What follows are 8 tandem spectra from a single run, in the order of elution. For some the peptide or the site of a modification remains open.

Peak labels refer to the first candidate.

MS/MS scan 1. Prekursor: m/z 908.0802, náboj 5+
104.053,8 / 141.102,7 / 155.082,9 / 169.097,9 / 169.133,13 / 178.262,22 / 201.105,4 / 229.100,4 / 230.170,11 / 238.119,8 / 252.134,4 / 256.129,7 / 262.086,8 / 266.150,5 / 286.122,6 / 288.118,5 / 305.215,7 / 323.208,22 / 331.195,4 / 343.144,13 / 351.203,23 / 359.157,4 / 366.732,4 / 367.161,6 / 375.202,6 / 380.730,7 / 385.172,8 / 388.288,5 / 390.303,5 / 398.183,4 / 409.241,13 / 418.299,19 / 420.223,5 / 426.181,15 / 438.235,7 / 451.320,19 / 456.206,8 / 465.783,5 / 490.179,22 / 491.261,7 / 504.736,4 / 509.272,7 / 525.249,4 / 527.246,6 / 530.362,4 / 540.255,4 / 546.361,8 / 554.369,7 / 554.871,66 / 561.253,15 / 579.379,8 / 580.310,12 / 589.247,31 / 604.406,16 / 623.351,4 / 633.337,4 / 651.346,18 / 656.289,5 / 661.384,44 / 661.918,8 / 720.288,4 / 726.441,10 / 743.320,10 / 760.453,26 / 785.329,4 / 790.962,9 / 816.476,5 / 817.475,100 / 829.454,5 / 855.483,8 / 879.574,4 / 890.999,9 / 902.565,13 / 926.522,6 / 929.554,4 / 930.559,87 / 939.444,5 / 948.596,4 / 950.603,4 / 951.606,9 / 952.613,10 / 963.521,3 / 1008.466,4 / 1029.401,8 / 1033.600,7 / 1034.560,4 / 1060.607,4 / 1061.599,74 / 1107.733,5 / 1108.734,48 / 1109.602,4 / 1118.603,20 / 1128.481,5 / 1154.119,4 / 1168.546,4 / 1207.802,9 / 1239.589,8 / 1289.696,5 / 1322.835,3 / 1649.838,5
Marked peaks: M immonium (104.053) | int. AP-CO (141.102) | int. PG (155.082) | int. AP (169.097) | int. MP-CO (201.105) | int. MP (229.100) | int. PAS-H2O (238.119) | int. PGP (252.134) | int. PAS (256.129) | int. GGM[Oxidation] (262.086) | int. PMG (286.122) | int. ASE (288.118) | intact tag (305.215) | int. PMGG (343.144) | int. VPGP (351.203) | int. ASEA (359.157) | int. PASE (385.172) | a1 (390.303) | b1 (418.299) | int. PGPVS (438.235) | y1 (451.320) | int. PASEA (456.206) | int. PMGGM[Oxidation] (490.179) | int. PGPVSA (509.272) | int. PASEAA (527.246) | int. PK[TMTpro] (530.362) | b2 (546.361) | y4++ (554.871) | y2 (579.379) | int. PMGGM[Oxidation]V (589.247) | y5++ (604.406) | b3 (661.384) | y6++ (661.918) | y7++ (726.441) | b4 (760.453) | y8++ (790.962) | b5 (817.475) | y9++ (855.483) | y10++ (890.999) | a6 (902.565) | y11++ (926.522) | b6 (930.559) | a7 (1033.600) | y13++ (1034.560) | b7 (1061.599) | y4 (1108.734) | y15-H2O++ (1109.602) | y15++ (1118.603) | y16++ (1154.119) | y5 (1207.802) | b9 (1289.696) | y6 (1322.835) | b13 (1649.838)
Proposed sequence: [TMTpro]-IQDVGLMPMGGM[Oxidation]VPGPVSAAAPASEAAEEEDVPK[TMTpro]QK[TMTpro] picked at isotope +1 (prob. 0.65); alternatively [TMTpro]-IQDVGLMPMGGMVP[Oxidation]GPVSAAAPASEAAEEEDVPK[TMTpro]QK[TMTpro] picked at isotope +1 (prob. 0.20); alternatively [TMTpro]-IQDVGLMPM[Oxidation]GGMVPGPVSAAAPASEAAEEEDVPK[TMTpro]QK[TMTpro] picked at isotope +1 (prob. 0.10)
The fragments leave the site open.
Protein: Large ribosomal subunit protein bL12m (Mrpl12, Q9DB15)
Protein's organism: Mus musculus

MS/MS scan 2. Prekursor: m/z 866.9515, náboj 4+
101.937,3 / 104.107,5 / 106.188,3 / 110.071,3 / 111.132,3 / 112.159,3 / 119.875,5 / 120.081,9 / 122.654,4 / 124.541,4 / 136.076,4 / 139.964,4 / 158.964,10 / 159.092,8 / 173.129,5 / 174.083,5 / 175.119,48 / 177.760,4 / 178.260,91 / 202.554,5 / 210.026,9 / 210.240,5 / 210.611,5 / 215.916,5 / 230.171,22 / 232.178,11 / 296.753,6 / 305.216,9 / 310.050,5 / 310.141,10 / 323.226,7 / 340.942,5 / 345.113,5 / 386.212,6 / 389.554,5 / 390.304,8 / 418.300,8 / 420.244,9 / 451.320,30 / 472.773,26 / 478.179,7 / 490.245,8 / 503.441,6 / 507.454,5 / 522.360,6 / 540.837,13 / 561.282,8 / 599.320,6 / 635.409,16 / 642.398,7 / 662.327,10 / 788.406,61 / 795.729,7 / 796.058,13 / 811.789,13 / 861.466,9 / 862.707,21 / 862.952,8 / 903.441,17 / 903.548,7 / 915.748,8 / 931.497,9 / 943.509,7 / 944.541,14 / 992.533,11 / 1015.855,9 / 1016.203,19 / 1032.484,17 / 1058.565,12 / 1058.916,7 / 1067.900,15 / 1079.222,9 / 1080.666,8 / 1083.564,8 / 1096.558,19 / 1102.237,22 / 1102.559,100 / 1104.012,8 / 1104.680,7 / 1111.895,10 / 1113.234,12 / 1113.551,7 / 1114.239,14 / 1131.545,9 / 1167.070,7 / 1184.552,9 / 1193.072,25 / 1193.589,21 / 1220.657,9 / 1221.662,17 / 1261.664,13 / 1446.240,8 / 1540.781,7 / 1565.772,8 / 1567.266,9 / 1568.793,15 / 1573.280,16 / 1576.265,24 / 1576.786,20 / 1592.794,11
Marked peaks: F immonium (120.081) | Y immonium (136.076) | W immonium (159.092) | y1 (175.119) | intact tag (305.216) | b1 (420.244) | y3 (490.245) | b4++ (540.837) | y4 (561.282) | y6 (788.406) | y16+++ (795.729) | y16+++ isotope (796.058) | b12+++ (811.789) | p-NH3++++ (862.707) | p-NH3++++ isotope (862.952) | y7 (903.441) | b7-NH3++ (903.548) | b17+++ (992.533) | y19+++ (1015.855) | y8 (1032.484) | b4 (1080.666) | y9-H2O (1113.551) | y9 (1131.545) | y16++ (1193.072)
Proposed sequence: [TMTpro]-DK[TMTpro]LDK[TMTpro]YFMEQTVEDNLAWER with a sodium ion in place of a proton (+21.982 Da); the site is not settled (prob. 0.40)

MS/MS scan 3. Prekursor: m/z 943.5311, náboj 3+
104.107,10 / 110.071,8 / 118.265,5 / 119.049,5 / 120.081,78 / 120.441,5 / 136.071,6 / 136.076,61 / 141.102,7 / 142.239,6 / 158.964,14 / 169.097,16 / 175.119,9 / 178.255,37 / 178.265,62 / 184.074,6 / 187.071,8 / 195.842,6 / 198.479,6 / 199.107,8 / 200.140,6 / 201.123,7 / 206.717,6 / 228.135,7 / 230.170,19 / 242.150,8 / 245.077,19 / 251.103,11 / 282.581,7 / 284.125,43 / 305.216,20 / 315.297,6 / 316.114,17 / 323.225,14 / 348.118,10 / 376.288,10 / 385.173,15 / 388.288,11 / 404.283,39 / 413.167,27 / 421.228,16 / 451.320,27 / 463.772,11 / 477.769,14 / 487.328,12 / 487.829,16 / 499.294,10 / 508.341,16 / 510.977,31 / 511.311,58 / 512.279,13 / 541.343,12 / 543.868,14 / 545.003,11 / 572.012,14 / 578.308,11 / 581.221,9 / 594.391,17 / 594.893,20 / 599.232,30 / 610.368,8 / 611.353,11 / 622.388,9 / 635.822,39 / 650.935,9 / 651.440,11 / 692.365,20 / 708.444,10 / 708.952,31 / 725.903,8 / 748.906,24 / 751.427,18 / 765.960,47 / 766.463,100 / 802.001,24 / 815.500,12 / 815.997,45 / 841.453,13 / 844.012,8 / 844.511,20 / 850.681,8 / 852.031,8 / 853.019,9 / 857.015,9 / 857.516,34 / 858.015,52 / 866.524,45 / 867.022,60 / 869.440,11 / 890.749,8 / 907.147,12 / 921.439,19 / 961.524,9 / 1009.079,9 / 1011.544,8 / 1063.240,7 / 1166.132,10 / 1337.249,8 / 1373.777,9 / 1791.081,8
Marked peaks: H immonium (110.071) | intact tag (305.216) | b5++ (421.228) | y1 (451.320) | b6++ (477.769) | b2 (499.294) | y2 (508.341) | b7-H2O++ (512.279) | b8++ (578.308) | y3 (622.388) | b9++ (635.822) | b10++ (692.365) | b11++ (748.906) | y4 (751.427) | b5 (841.453) | y6-NH3 (961.524)
Proposed sequence: [TMTpro]-GHLDNISNN[Deamidated]LLIGAINIENGK[TMTpro] (prob. 0.85)
Mods: a TMTpro tag on the N-terminus, deamidation on N9 and a TMTpro tag on K21
Formula: C111[13C]14H208N30[15N]4O39
Calculated monoisotopic mass: 2827.5689 Da
Share of listed intensity explained: 15%
Bond coverage: 11 of 20
Protein: Aconitate hydratase, mitochondrial (Aco2, Q99KI0)
Protein's organism: Mus musculus

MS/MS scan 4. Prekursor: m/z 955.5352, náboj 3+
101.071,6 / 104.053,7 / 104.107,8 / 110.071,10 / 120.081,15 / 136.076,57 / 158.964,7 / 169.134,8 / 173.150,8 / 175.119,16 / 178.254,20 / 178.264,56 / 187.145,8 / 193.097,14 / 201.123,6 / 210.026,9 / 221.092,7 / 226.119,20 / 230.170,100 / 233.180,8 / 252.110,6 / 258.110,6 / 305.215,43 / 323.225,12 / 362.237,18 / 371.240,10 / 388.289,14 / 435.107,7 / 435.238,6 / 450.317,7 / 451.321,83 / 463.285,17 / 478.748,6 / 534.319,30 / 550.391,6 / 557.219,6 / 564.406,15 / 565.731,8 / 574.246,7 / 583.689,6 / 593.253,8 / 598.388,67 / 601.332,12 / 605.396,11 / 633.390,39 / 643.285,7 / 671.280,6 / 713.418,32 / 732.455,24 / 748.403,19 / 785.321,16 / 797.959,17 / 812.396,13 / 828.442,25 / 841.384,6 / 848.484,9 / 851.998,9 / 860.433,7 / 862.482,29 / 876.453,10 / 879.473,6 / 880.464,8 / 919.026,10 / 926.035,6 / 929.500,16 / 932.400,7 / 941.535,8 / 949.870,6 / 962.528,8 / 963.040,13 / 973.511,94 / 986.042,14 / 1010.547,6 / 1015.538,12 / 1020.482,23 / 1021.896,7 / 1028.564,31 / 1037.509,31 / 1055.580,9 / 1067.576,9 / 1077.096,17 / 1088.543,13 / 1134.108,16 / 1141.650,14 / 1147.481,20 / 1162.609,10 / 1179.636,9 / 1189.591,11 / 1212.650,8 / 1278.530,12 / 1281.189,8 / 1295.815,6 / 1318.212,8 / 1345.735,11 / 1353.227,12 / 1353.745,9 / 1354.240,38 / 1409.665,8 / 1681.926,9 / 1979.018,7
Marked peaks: F immonium (120.081) | intact tag (305.215) | b1 (362.237) | y1 (451.321) | b2 (463.285) | b3 (534.319) | y2 (598.388) | a4 (605.396) | b4 (633.390) | y3 (713.418) | b5 (732.455) | b10++ (797.959) | y4 (828.442) | y9++ (851.998) | b11++ (862.482) | b12++ (919.026) | y5 (941.535) | p-NH3+++ (949.870) | b13++ (962.528) | y6-H2O (1010.547) | b8 (1015.538) | y6 (1028.564) | b16++ (1134.108) | y7 (1141.650) | b9 (1162.609)
Proposed sequence: [TMTpro]-GTAVVN[Ammonia-loss]GEFK[TMTpro]ELSLDDFK[TMTpro] (prob. 0.70)

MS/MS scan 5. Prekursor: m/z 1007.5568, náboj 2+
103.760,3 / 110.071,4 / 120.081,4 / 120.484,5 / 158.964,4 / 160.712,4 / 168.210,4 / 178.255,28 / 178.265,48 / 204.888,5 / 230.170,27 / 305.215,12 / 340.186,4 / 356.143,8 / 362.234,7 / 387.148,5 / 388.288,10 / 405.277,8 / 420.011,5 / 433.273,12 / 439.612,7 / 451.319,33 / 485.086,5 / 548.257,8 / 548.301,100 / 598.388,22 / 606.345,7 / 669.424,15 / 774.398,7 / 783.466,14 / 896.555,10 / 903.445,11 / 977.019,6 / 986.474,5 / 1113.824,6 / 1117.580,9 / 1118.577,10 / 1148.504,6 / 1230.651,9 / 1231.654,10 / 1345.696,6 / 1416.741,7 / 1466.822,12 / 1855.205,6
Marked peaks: F immonium (120.081) | intact tag (305.215) | int. PEE (356.143) | b1 (362.234) | a2 (405.277) | b2 (433.273) | y1 (451.319) | b3 (548.301) | y2 (598.388) | y3 (669.424) | b5 (774.398) | y4 (783.466) | y5 (896.555) | b6 (903.445) | b7-H2O (986.474) | b8 (1117.580) | b8 isotope (1118.577) | b9 (1230.651) | b9 isotope (1231.654)
Proposed sequence: [TMTpro]-GADPEETILNAFK[TMTpro] picked at isotope +1 (prob. 0.40); alternatively [TMTpro]-GADPEETILN[Deamidated]AFK[TMTpro] (prob. 0.20)
Either deamidation, or the instrument picked a heavier isotope.

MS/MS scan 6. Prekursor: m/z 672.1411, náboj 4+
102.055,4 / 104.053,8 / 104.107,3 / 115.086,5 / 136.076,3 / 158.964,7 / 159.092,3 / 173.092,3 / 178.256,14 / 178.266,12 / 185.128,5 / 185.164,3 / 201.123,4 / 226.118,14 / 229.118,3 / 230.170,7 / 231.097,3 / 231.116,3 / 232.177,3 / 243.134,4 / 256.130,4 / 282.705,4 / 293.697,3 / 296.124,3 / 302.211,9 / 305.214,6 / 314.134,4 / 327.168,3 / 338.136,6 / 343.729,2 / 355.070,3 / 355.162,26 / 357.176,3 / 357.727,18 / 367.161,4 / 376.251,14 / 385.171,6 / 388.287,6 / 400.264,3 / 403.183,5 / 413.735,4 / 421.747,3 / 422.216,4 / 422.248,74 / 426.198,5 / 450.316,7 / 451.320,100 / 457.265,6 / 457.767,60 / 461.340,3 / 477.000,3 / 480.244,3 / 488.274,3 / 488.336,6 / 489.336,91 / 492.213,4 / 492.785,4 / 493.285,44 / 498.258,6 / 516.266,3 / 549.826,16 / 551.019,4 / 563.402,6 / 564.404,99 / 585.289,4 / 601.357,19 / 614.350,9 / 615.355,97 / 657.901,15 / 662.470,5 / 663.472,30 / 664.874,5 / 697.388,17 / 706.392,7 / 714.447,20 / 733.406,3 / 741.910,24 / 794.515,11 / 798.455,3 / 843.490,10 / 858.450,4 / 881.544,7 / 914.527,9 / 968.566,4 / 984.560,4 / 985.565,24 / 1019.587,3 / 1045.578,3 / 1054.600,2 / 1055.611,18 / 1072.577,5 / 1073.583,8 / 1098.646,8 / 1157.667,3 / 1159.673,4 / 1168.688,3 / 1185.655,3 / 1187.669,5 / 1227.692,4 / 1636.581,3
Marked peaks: E immonium (102.055) | M immonium (104.053) | y2++ (282.705) | intact tag (305.214) | int. PQE (355.162) | b1 (376.251) | int. ETTA (403.183) | int. PQEA (426.198) | y1 (451.320) | a2 (461.340) | b2 (489.336) | y6++ (492.785) | y6++ isotope (493.285) | y2 (564.404) | y3 (663.472) | b4 (714.447) | b5 (843.490) | b6 (914.527) | b7 (985.565) | b8 (1098.646) | b9 (1227.692)
Proposed sequence: [TMTpro]-ALPQEAAIETTAISSSM[Oxidation]VIK[TMTpro] picked at isotope +1 (prob. 0.90)
Mods: a TMTpro tag on the N-terminus, oxidation on M17 and a TMTpro tag on K20
Formula: C105[13C]14H204N24[15N]4O38S
Calculated monoisotopic mass: 2683.4963 Da
Share of listed intensity explained: 43%
Bond coverage: 12 of 19
Protein: Titin (Ttn, A2ASS6)
Protein's organism: Mus musculus

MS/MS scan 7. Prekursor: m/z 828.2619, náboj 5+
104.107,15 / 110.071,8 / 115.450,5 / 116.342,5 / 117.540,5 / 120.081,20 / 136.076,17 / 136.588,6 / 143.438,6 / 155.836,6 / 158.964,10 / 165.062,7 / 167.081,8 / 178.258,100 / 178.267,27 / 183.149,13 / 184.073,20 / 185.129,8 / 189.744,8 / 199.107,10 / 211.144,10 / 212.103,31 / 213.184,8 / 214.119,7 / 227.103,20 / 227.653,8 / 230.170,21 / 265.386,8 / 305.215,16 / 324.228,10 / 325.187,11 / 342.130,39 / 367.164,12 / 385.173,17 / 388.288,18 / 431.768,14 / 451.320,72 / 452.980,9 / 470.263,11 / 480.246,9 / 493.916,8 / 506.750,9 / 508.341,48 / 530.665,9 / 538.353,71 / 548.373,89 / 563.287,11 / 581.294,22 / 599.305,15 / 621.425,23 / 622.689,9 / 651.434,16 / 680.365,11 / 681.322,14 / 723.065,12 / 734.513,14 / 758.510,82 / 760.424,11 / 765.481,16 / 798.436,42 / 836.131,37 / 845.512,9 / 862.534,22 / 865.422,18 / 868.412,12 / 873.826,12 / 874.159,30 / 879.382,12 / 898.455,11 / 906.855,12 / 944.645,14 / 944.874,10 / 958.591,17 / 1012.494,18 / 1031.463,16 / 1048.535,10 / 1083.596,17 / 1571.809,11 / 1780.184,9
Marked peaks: H immonium (110.071) | F immonium (120.081) | intact tag (305.215) | int. PNL (325.187) | int. PED (342.130) | y5++ (431.768) | y1 (451.320) | y2 (538.353) | y3 (651.434) | b16+++ (760.424) | y4 (765.481) | b18+++ (798.436) | b19+++ (836.131) | y5-NH3 (845.512) | y5 (862.534) | b6 (865.422) | b20+++ (873.826) | b20+++ isotope (874.159) | b21+++ (906.855) | b22+++ (944.874) | b7 (1012.494) | b15++ (1083.596)
Proposed sequence: [TMTpro]-ASDETGFIAVHK[TMTpro]ATEIGGILVNTPEDPNLSK[TMTpro] picked at isotope +1 (prob. 0.85)
Mods: a TMTpro tag on the N-terminus, a TMTpro tag on K12 and a TMTpro tag on K31
Formula: C165[13C]21H302N40[15N]6O58
Calculated monoisotopic mass: 4135.2623 Da
Share of listed intensity explained: 35%
Bond coverage: 14 of 30
Protein: Bifunctional epoxide hydrolase 2 (Ephx2, P34914)
Protein's organism: Mus musculus

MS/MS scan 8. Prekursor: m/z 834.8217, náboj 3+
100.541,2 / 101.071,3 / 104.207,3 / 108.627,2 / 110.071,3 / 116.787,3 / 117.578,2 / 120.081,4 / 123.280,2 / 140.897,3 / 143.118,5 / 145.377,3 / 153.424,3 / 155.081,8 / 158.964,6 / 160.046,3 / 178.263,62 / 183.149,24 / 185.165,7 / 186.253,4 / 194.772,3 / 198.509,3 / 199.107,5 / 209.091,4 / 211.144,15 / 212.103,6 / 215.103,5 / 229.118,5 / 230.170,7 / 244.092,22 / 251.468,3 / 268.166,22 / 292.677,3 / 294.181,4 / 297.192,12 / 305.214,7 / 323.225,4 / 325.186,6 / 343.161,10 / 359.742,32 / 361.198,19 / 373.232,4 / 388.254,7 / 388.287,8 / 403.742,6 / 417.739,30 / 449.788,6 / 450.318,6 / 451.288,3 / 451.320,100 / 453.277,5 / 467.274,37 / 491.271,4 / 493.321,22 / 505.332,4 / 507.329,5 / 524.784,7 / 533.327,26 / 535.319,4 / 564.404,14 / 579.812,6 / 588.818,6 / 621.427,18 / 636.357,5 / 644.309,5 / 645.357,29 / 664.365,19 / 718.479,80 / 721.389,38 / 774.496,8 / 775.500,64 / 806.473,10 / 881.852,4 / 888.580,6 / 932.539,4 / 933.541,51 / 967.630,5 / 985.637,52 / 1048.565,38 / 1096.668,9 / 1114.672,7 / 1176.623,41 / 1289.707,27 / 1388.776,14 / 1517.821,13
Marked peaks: Q immonium (101.071) | int. GP (155.081) | int. PL-CO (183.149) | int. PL (211.144) | int. GPG (212.103) | int. VD (215.103) | int. VE (229.118) | int. DQ (244.092) | int. PLG (268.166) | intact tag (305.214) | int. LGPG (325.186) | int. VDQ (343.161) | y4++ (359.742) | b3++ (361.198) | y5++ (388.254) | b4++ (417.739) | y1 (451.320) | b5++ (467.274) | y7++ (493.321) | a1 (505.332) | b6++ (524.784) | b1 (533.327) | y2 (564.404) | b7-H2O++ (579.812) | b7++ (588.818) | y3 (621.427) | b8-H2O++ (636.357) | b8++ (645.357) | b2 (664.365) | y4 (718.479) | b3 (721.389) | y5 (775.500) | y6 (888.580) | b5 (933.541) | y7 (985.637) | b6 (1048.565) | y8-H2O (1096.668) | y8 (1114.672) | b7 (1176.623) | b8 (1289.707) | b9 (1388.776) | b10 (1517.821)
Proposed sequence: [TMTpro]-K[Succinyl]MGLVDQLVEPLGPGIK[TMTpro] (prob. 0.90)
Mods: a TMTpro tag on the N-terminus, succinylation on K1 and a TMTpro tag on K17
Formula: C101[13C]14H194N22[15N]4O32S
Calculated monoisotopic mass: 2501.4424 Da
Share of listed intensity explained: 79%
Bond coverage: 16 of 16
Protein: Trifunctional enzyme subunit alpha, mitochondrial (Hadha, Q8BMS1)
Protein's organism: Mus musculus

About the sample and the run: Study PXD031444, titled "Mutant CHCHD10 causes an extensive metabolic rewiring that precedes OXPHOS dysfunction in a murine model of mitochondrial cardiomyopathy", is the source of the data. The sample originates from Mus musculus. Sample conditions: material: heart. enzyme=trypsin. Which instrument and fragmentation? Orbitrap Fusion Lumos and HCD.